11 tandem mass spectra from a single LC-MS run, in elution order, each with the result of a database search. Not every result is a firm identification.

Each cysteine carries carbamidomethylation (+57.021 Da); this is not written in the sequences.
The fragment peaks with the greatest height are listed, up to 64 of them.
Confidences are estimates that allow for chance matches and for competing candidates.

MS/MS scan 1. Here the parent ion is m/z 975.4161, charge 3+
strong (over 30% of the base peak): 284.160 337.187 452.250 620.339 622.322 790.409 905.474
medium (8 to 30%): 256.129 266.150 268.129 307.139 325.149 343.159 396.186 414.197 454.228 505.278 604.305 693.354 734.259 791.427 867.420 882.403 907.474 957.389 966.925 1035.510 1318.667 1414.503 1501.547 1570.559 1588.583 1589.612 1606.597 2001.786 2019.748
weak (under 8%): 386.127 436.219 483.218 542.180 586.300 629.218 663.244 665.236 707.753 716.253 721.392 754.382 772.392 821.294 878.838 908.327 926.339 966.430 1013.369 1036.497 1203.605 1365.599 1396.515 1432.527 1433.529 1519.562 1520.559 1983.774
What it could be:
1. DGGSSSSSSSSSSSSSASSPASSAPSTPAPAPAP - highly likely
Formula: C114H182N34O56
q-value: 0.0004
Protein match: Regulatory protein, FmdB family (MXAN_3699, Q1D637)
Peptide ends: one end was not made by the enzyme
What each peak is: 256.129 = internal-SPA; 266.150 = y_3-H2O; 284.160 = y_3; 337.187 = y_4-H2O; 343.159 = internal-ASSP; 386.127 = b_5-H2O; 414.197 = internal-PASSA; 452.250 = y_5; 454.228 = internal-PSTPA; 505.278 = internal-PAPAPA; 620.339 = y_7; 665.236 = b_8; 721.392 = y_8; 734.259 = b_9-H2O; 790.409 = y_9-H2O; 821.294 = b_10-H2O; 905.474 = y_10; 908.327 = b_11-H2O; 926.339 = b_11; 1013.369 = b_12; 1203.605 = y_14-H2O; 1318.667 = y_15; 1414.503 = b_17-H2O; 1432.527 = b_17; 1433.529 = b_17 isotope; 1501.547 = b_18-H2O; 1519.562 = b_18; 1520.559 = b_18 isotope; 1588.583 = b_19-H2O; 1606.597 = b_19; 2001.786 = b_24-H2O

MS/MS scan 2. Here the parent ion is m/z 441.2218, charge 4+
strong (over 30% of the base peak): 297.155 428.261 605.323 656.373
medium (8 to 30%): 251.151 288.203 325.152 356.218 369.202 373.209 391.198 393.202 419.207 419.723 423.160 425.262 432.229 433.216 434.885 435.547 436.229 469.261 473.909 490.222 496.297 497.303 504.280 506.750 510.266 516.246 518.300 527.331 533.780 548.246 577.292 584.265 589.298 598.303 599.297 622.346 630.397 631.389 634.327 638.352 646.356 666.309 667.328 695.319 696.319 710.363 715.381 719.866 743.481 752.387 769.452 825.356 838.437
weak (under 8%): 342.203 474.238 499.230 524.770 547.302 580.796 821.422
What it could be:
1. EGGVE[-18.0106]IEEVAEKHPEK - less likely
2. EGGVEIE[-18.0106]EVAEKHPEK - less likely
3. EGGVEIEE[-18.0106]VAEKHPEK - less likely
Localization is not certain.
Protein match: Succinate--CoA ligase [ADP-forming] subunit beta (sucC, Q1D6I9)
What each peak is (first sequence): 325.152 = b_4-H2O; 373.209 = y_3; 419.723 = y_7 2+; 469.261 = y_8 2+; 473.909 = y_12 3+; 510.266 = y_4; 524.770 = y_9-H2O 2+; 533.780 = y_9 2+; 589.298 = y_10-H2O 2+; 598.303 = y_10 2+; 638.352 = y_5; 696.319 = b_7; 710.363 = y_12 2+; 821.422 = y_7-NH3; 825.356 = b_8; 838.437 = y_7

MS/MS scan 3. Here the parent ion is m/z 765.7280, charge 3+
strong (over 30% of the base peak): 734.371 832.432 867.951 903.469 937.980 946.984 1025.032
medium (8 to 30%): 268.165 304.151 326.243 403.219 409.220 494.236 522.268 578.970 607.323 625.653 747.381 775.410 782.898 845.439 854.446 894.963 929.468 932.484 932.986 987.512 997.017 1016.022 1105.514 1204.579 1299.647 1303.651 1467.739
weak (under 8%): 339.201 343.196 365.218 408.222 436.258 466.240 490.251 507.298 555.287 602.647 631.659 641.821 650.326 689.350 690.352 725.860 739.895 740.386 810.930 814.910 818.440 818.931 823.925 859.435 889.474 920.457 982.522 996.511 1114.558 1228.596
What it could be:
1. GQGPETTIVHHAAPAPVAASVGVE - highly likely
Formula: C100H159N29O33
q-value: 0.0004
Protein match: Biotin carboxyl carrier protein of acetyl-CoA carboxylase (accB, A0A7Y4IGU8)
Peptide ends: one end was not made by the enzyme
What each peak is: 268.165 = internal-APV; 304.151 = y_3; 339.201 = internal-APVA; 343.196 = internal-SVGV; 365.218 = internal-PAPV; 403.219 = y_4; 436.258 = internal-PAPVA; 490.251 = y_5; 650.326 = b_13 2+; 725.860 = b_15-NH3 2+; 734.371 = b_15 2+; 782.898 = b_16 2+; 823.925 = b_17-NH3 2+; 832.432 = b_17 2+; 859.435 = b_18-NH3 2+; 867.951 = b_18 2+; 894.963 = b_19-NH3 2+; 903.469 = b_19 2+; 937.980 = b_20-H2O 2+; 946.984 = b_20 2+; 987.512 = b_21-H2O 2+; 996.511 = b_21 2+; 997.017 = b_21 2+ isotope; 1016.022 = b_22-H2O 2+; 1025.032 = b_22 2+; 1299.647 = b_13; 1467.739 = b_15

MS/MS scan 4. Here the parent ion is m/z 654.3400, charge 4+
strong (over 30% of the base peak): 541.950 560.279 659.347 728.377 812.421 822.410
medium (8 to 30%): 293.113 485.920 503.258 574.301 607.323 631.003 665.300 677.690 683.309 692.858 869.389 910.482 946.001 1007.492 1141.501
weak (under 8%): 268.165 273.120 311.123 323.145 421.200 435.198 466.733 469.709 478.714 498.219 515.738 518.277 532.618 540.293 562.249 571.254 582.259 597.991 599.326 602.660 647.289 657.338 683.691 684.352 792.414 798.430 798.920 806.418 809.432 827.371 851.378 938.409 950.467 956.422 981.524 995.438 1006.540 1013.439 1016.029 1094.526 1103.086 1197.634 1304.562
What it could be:
1. RGQGPETTIVHHAAPAPVAASVGVEY - highly likely
Formula: C115H180N34O36
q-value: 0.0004
Protein match: Biotin carboxyl carrier protein of acetyl-CoA carboxylase (accB, A0A7Y4IGU8)
Peptide ends: one end was not made by the enzyme
What each peak is: 268.165 = internal-APV; 293.113 = y_2-H2O; 311.123 = y_2; 485.920 = b_14 3+; 541.950 = b_16 3+; 574.301 = b_17 3+; 607.323 = b_18 3+; 631.003 = b_19 3+; 657.338 = b_12 2+; 683.691 = b_21 3+; 692.858 = b_13 2+; 728.377 = b_14 2+; 812.421 = b_16 2+; 910.482 = b_18 2+; 946.001 = b_19 2+; 981.524 = b_20 2+; 1016.029 = b_21-H2O 2+; 1103.086 = b_23 2+

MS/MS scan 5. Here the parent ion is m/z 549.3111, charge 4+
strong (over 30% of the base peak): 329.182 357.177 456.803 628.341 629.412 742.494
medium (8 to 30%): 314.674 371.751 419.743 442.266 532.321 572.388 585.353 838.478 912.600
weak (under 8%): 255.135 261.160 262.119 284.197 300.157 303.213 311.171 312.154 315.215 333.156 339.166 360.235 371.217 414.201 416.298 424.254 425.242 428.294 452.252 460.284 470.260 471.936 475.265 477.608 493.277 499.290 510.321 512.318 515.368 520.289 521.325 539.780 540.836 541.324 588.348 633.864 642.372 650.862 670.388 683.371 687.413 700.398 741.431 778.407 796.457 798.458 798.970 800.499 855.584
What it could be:
1. ANN[+0.9840]GLKPVVGENSLLVLDGKR - more likely than not
2. AN[+0.9840]NGLKPVVGENSLLVLDGKR - less likely
Localization is not certain.
Protein match: Cytochrome P450 hydroxylase (taH, Q9X7G9)
What each peak is (first sequence): 300.157 = b_6 2+; 303.213 = y_2; 360.235 = y_3; 475.265 = y_4; 588.348 = y_5; 650.862 = y_12 2+; 670.388 = y_19 3+; 687.413 = y_6; 700.398 = y_13 2+; 778.407 = b_8-NH3; 798.458 = y_15 2+; 800.499 = y_7

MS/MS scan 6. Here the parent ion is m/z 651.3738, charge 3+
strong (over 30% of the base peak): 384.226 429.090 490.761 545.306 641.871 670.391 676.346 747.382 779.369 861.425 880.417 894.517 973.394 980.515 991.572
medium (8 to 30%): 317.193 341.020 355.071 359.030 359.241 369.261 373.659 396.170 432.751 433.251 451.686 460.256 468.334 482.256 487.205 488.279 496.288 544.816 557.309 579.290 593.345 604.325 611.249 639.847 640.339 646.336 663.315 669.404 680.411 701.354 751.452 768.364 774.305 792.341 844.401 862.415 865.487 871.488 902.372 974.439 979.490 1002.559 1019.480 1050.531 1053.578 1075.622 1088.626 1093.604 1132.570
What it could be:
1. LPPPPPAPPPPPQGLPQVR - highly likely
Formula: C93H146N24O22
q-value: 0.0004
Protein match: TIGR02266 family protein (HNV28_32550, A0A7Y4MVS7)
Peptide ends: one end was not made by the enzyme
What each peak is: 496.288 = y_9 2+; 544.816 = y_10 2+; 593.345 = y_11 2+; 641.871 = y_12 2+; 669.404 = y_6; 670.391 = b_7; 871.488 = y_17 2+; 894.517 = y_8; 991.572 = y_9; 1088.626 = y_10

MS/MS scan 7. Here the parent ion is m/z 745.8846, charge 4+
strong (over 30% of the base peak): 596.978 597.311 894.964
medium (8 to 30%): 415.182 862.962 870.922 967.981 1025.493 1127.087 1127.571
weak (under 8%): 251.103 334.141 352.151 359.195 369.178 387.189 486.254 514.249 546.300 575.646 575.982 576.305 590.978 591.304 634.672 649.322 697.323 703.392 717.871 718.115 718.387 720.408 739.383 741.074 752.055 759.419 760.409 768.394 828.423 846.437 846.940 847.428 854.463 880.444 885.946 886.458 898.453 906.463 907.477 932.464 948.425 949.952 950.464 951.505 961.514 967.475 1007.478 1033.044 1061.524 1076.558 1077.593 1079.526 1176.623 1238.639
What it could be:
1. LTN[+0.9840]GIEVTSYIPGVGHNLQEHSVVM[+15.9949]IR - highly likely
Formula: C130H210N36O42S
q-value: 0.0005
Protein match: Small ribosomal subunit protein uS12 (rpsL, Q8KRD1)
What each peak is: 251.103 = internal-SY; 334.141 = internal-TSY-H2O; 352.151 = internal-TSY; 359.195 = a_4; 369.178 = b_4-H2O; 387.189 = b_4; 415.182 = internal-N[+0.9840]GIE; 596.978 = y_16 3+; 597.311 = y_16 3+ isotope; 634.672 = y_17 3+; 703.392 = y_6-NH3; 720.408 = y_6; 768.394 = y_13 2+; 846.437 = y_15 2+; 846.940 = y_15 2+ isotope; 862.962 = y_16-CH4SO 2+; 885.946 = y_16-H2O 2+; 886.458 = y_16-NH3 2+; 894.964 = y_16 2+; 898.453 = b_25 3+; 951.505 = y_17 2+; 1033.044 = y_18 2+; 1061.524 = b_10-H2O; 1076.558 = y_19 2+; 1079.526 = b_10; 1127.087 = y_20 2+; 1176.623 = y_21 2+

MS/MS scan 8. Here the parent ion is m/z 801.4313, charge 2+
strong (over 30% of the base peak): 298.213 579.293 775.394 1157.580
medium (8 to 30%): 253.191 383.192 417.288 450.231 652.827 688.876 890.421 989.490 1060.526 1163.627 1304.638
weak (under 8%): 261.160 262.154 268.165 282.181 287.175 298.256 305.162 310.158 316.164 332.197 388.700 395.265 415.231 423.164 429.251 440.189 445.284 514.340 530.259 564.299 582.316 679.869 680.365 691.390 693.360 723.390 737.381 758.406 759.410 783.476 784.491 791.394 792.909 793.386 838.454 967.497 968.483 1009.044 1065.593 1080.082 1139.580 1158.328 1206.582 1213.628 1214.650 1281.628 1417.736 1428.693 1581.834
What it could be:
1. LAIFPAVDPLDSTSR - almost certain
Formula: C72H116N18O23
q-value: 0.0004
Protein match: ATP synthase subunit beta (atpD, Q1CX36)
Peptide ends: one end was not made by the enzyme
What each peak is: 261.160 = internal-IF; 262.154 = y_2; 268.165 = internal-PAV; 298.213 = b_3; 316.164 = internal-FPA; 332.197 = internal-AIF; 383.192 = internal-PAVD; 415.231 = internal-FPAV; 417.288 = a_4; 429.251 = internal-AIFP; 445.284 = b_4; 450.231 = y_4; 579.293 = y_11 2+; 652.827 = y_12 2+; 775.394 = y_7; 890.421 = y_8; 989.490 = y_9; 1060.526 = y_10; 1139.580 = y_11-H2O; 1157.580 = y_11; 1304.638 = y_12; 1417.736 = y_13

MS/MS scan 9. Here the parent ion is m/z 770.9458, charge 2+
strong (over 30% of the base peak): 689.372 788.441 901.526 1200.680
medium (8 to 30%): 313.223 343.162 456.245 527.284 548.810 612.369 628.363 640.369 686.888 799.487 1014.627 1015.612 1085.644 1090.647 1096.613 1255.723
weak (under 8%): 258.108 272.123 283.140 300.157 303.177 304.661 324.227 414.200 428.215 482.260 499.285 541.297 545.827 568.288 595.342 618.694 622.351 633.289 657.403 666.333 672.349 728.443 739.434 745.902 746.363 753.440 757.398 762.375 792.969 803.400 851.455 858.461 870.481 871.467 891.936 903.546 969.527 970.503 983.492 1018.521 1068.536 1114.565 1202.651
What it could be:
1. LAGVDAILVPGGFGVR - highly likely
Formula: C71H117N19O19
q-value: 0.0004
Protein match: CTP synthase (pyrG, Q1DDB7)
Peptide ends: one end was not made by the enzyme
What each peak is: 272.123 = internal-GVD; 300.157 = internal-DAI; 343.162 = internal-AGVD; 456.245 = b_5; 499.285 = y_10-NH3 2+; 527.284 = b_6; 612.369 = a_7; 622.351 = b_7-H2O; 640.369 = b_7; 672.349 = y_7-NH3; 689.372 = y_7; 753.440 = b_8; 788.441 = y_8; 901.526 = y_9; 1014.627 = y_10; 1085.644 = y_11; 1200.680 = y_12

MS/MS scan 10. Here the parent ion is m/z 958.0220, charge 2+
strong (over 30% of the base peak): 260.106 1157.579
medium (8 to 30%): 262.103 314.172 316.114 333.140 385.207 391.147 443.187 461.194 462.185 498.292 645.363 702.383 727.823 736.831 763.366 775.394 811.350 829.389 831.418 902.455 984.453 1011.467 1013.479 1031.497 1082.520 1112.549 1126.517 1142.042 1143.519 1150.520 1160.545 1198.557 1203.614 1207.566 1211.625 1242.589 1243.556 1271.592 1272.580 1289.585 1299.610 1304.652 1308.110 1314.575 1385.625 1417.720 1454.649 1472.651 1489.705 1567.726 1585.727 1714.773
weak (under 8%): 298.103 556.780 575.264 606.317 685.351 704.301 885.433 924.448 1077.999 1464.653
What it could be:
1. IAELAIFPAVDPLDSTSR - more likely than not
What each peak is: 314.172 = b_3; 498.292 = b_5; 775.394 = y_7; 1157.579 = y_11; 1304.652 = y_12; 1417.720 = y_13

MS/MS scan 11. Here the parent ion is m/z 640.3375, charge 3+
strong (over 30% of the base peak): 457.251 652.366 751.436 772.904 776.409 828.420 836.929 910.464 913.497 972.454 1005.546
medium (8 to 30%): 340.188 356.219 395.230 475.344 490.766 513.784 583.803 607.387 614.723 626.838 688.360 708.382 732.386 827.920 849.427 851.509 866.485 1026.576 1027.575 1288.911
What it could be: no confident match

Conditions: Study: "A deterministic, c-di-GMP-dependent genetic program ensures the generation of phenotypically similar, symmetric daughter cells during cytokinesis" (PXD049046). Organism(s): Myxococcus xanthus. Experimental condition: material: cells; treatment: biotin 100 µM and cephalexin 35 µg/ml; time: 4 h; medium: 1% CTT liquid medium; extract: streptavidin enrichment of biotinylated proteins, on-bead tryptic digest. Digestion enzyme: trypsin. Setup: Orbitrap Exploris 480, HCD.